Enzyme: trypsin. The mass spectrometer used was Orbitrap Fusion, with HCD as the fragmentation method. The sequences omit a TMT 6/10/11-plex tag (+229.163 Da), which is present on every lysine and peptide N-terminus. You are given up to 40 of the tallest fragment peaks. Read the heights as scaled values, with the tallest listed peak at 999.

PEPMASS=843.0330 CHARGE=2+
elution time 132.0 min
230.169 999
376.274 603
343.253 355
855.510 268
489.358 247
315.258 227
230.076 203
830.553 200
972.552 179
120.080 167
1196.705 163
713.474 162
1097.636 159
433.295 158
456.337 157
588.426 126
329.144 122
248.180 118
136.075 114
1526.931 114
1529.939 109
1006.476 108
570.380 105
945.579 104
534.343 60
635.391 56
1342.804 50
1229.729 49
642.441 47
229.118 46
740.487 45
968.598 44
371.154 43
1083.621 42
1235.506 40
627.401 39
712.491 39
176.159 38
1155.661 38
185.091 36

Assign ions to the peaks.
ion	m/z
y1 +K	376.274
y2 +L	489.358
y3 +V	588.426
y5 +LE	830.553
y6 +D	945.579
y9 +NGL	1229.729
y10 +L	1342.804
b1 +I	343.253
b2 +L	456.337
b3 +N	570.380
b4 +G	627.401
b5 +L	740.487
b6 +D	855.510
b7 +L	968.598
b8 +E	1097.636
b9 +V	1196.705
a1	315.258
a5	712.491
int. LD	229.118
whole tag	230.169

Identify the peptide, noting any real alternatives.
ILNGLDLEVLK [secure, 99%]